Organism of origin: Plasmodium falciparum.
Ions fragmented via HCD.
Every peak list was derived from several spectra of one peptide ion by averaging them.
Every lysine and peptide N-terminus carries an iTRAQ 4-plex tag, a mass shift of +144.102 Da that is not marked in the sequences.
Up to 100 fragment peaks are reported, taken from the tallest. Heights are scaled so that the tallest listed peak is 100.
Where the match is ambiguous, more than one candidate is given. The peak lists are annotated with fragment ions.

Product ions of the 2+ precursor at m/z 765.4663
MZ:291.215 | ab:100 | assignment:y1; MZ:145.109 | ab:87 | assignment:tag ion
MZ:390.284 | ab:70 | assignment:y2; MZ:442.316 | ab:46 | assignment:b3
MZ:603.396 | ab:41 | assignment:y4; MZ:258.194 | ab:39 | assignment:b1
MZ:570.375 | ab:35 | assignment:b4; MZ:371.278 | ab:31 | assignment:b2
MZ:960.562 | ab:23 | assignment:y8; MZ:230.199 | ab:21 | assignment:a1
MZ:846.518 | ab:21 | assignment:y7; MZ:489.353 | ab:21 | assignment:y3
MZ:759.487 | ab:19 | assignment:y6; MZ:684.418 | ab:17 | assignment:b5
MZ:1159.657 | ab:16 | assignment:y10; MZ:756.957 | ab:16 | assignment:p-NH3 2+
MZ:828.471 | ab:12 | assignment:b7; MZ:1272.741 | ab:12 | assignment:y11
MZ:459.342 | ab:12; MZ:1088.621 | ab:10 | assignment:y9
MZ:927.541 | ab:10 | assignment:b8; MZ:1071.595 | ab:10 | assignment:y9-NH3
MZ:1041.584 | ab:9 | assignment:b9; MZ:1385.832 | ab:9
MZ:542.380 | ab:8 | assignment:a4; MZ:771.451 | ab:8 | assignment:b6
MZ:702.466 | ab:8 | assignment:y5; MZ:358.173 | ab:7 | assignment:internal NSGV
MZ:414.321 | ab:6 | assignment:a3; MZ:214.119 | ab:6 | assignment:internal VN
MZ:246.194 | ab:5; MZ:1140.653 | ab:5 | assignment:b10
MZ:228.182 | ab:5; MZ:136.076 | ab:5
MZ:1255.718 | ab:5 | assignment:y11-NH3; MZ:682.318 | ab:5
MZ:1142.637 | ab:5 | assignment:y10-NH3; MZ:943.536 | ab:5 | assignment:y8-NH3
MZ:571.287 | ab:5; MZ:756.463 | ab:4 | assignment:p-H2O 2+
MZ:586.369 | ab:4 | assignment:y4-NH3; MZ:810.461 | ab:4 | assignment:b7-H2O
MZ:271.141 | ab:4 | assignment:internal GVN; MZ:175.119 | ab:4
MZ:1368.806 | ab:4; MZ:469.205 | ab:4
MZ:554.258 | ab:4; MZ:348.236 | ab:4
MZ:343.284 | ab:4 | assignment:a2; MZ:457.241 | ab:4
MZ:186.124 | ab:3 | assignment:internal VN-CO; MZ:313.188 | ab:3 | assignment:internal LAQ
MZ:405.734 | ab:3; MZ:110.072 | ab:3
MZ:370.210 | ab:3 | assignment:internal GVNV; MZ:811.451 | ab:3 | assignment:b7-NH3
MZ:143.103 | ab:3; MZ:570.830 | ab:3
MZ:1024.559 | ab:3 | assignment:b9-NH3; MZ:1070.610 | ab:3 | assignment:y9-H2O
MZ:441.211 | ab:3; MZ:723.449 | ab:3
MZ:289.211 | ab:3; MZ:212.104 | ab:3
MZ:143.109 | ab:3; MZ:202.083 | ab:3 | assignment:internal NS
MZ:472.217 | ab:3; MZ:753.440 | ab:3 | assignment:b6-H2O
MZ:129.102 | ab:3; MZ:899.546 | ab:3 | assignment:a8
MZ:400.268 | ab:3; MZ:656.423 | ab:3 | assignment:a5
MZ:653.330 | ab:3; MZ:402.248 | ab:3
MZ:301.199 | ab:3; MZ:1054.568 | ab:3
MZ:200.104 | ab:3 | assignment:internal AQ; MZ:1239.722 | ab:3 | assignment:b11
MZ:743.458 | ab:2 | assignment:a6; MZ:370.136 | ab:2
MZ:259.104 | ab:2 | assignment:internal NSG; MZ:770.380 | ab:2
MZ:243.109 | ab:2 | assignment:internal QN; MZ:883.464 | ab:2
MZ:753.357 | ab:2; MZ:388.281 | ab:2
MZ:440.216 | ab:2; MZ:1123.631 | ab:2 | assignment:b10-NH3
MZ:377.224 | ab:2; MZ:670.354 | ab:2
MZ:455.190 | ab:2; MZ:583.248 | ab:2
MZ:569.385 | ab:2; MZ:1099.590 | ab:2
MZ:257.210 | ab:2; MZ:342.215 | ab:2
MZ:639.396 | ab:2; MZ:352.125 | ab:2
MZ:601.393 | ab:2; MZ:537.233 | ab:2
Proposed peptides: {"ILAQNSGVNVVK": "99%"}
Mods: only the fixed ones
Molecular formula: C62[13C]6H120N18[15N]2O19
Theoretical neutral mass: 1528.9181 Da
Matched intensity: 84%
Order not fixed by the main ion series: none